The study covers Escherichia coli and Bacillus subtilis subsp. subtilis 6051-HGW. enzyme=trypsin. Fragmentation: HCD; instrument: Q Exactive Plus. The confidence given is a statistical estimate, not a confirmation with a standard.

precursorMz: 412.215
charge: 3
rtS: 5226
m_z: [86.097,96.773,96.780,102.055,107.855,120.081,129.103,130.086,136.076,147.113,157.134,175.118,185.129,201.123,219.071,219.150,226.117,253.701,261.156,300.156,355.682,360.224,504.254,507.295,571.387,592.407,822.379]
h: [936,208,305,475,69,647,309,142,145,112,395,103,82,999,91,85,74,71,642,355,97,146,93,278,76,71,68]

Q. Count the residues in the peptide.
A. Residues: 11.

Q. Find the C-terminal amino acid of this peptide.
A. Residue: lysine (K).

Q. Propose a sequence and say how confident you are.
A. DIALGEEFVNK
Est. probability: 99%

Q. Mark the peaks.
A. 147.113 is y1; 261.156 is y2; 360.224 is y3; 507.295 is y4; 300.156 is b3; 129.103 is y1-18; 130.086 is y1-17; 201.123 is a2; 157.134 is int(IA-28); 185.129 is int(IA); 86.097 is imm L/I; 102.055 is imm E; 120.081 is imm F

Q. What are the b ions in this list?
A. b3.

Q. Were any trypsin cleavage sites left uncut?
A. No missed sites.

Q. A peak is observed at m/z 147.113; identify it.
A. m/z 147.113, ion y1, the last residue (K), charge 1+.

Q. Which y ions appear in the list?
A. y1, y2, y3 and y4.